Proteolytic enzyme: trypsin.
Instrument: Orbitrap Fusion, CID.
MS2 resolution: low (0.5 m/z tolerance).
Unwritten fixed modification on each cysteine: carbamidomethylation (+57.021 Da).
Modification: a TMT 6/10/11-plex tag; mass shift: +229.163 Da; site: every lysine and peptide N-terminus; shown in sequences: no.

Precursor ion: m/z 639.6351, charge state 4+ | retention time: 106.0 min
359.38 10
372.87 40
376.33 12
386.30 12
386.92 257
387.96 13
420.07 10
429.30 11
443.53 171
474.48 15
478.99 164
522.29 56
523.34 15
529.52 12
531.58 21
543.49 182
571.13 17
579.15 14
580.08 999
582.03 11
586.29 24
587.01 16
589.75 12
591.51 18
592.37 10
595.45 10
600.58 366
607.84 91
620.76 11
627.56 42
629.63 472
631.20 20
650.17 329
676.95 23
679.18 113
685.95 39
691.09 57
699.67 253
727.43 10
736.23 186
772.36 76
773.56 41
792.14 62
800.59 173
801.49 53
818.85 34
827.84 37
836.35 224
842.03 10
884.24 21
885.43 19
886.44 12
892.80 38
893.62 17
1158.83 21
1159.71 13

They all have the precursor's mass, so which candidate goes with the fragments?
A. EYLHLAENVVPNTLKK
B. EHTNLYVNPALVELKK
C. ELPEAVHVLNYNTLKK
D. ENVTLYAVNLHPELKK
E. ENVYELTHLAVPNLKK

A.

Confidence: 99%
Explained peaks: {"b4++": 386.92, "b5++": 443.53, "b6++": 478.99, "b2+": 522.29, "b2+ M+1": 523.34, "y5++": 531.58, "b7++": 543.49, "y6++": 580.08, "b8++": 600.58, "y7++": 629.63, "b9++": 650.17, "y8++": 679.18, "b10++": 699.67, "y9++": 736.23, "b4+": 772.36, "y10++": 800.59, "y11++": 836.35, "y12++": 892.80, "y6+": 1158.83, "y6+ M+1": 1159.71}